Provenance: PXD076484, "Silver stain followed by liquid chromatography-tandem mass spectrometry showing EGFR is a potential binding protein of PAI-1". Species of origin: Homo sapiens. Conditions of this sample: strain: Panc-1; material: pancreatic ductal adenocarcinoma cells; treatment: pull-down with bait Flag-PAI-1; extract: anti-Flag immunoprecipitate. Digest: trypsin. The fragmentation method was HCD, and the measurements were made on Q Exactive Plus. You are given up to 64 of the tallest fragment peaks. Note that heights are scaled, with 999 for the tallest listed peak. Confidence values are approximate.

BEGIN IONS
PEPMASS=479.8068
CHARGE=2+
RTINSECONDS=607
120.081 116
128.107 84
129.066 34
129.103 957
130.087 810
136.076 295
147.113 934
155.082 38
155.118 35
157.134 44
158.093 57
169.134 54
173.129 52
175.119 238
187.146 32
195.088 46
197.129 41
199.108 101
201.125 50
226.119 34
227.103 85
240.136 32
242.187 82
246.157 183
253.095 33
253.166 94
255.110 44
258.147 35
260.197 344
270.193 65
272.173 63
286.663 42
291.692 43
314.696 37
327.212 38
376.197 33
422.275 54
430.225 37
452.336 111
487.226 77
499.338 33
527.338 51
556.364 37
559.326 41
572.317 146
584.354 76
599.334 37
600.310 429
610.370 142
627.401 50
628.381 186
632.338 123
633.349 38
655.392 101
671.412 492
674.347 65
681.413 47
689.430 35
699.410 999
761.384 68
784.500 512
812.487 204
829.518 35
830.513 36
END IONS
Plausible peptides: {"LRGSLTAIK": 0.99}
Modified residues: none
Molecular formula: C42H79N13O12
Calculated mass: 957.5971 Da
Error: +2.0 ppm
Protein's organism: Homo sapiens
Residues the ladder does not order: L1-R2, S4-L5
Labelled peaks: 129.10 y1-H2O, 130.09 y1-NH3, 147.11 y1, 173.13 internal SL-CO, 201.13 internal SL, 240.14 internal GSL-H2O, 242.19 y2-H2O, 253.17 b2-NH3, 258.15 internal GSL, 260.20 y2, 270.19 b2, 314.70 b6++, 327.21 b3, 499.34 a5, 527.34 b5, 610.37 b6-H2O, 628.38 b6, 671.41 y7-H2O, 681.41 b7-H2O, 689.43 y7, 699.41 b7, 784.50 a8, 812.49 b8